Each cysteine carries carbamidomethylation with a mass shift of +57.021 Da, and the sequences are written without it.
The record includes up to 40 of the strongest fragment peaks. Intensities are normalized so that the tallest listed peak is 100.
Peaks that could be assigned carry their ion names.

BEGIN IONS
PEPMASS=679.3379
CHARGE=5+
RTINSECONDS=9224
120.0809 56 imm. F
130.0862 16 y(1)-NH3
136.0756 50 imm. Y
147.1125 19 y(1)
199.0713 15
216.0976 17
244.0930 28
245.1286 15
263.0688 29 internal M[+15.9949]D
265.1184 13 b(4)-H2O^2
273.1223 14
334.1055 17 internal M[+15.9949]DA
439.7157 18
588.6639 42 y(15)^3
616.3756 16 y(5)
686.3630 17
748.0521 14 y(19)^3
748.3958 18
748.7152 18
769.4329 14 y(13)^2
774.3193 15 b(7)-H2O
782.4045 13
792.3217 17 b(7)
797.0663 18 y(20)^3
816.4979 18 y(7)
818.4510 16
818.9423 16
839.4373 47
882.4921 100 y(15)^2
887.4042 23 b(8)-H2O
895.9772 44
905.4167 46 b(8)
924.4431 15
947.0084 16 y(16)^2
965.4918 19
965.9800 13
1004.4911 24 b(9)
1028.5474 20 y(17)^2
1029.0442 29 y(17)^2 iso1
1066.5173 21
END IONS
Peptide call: FFDHSGTLVM[+15.9949]DAYEPEISRLHDSLAIERK (90%)
Mods: oxidation on M10
Share of listed intensity explained: 63%
From protein: Signal peptidase complex subunit 2 (SPCS2, Q15005)
Position in protein: 196-224
Species: Homo sapiens
Residues the ladder does not order: F1-T7, D11-A12, P15-E16, I17-D22, S23-L24, A25-R28

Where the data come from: Species sampled: Homo sapiens. Experimental condition: method: Q Exactive, LC-MS/MS. The digesting enzyme was trypsin. MS2 fragmentation method: HCD.